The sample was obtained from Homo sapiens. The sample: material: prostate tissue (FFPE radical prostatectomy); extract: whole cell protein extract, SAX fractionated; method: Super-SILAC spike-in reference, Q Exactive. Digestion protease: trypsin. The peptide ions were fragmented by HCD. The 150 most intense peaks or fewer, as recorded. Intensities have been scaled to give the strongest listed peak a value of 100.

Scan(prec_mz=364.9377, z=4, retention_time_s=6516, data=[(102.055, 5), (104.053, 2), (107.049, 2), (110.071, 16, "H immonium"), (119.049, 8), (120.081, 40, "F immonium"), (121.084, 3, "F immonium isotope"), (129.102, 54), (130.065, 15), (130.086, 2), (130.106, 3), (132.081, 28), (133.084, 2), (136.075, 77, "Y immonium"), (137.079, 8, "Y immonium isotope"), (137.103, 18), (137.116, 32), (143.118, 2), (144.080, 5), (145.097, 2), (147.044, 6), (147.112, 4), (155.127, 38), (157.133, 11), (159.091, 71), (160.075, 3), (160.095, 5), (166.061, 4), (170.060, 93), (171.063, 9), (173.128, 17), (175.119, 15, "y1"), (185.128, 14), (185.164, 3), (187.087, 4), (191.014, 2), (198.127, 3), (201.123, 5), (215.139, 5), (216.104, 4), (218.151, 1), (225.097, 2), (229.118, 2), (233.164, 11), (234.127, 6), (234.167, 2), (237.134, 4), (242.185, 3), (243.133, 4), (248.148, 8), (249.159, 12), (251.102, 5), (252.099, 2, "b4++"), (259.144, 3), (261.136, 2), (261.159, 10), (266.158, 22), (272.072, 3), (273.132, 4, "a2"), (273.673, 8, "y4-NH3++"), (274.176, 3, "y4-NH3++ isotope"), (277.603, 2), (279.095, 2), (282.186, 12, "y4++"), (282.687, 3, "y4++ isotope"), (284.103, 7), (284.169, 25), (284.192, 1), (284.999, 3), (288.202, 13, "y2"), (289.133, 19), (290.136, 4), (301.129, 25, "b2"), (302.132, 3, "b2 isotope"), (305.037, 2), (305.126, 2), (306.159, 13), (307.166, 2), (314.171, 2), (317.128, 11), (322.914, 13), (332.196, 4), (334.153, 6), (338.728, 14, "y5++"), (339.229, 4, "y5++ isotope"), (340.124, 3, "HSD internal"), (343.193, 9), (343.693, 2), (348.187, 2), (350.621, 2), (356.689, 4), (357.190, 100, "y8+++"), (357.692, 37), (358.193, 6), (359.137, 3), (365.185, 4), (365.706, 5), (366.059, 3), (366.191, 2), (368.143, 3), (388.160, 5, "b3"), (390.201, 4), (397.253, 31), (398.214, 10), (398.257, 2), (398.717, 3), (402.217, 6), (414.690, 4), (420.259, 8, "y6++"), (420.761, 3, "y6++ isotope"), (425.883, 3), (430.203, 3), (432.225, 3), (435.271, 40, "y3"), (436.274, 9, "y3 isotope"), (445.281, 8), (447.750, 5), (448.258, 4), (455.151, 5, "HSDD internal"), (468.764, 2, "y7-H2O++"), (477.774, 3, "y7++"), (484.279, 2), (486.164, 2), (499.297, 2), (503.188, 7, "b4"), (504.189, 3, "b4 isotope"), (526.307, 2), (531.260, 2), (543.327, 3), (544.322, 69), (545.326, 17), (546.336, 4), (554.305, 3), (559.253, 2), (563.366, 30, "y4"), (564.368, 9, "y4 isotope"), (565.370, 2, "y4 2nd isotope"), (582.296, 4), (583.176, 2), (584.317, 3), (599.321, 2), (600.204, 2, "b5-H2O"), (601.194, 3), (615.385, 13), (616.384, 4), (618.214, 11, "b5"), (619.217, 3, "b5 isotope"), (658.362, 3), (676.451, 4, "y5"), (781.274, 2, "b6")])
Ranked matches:
- YHSDDYIKFLR 0.99
Mods: none; Molecular formula: C68H97N17O19; Calculated mass: 1455.7147 Da; Precursor mass error: +4.8 ppm; Intensity explained: 33%; Cleavages seen: 9 of 10; Protein match: Histone deacetylase 1 (HDAC1, Q13547); Residues the ladder does not order: Y1-H2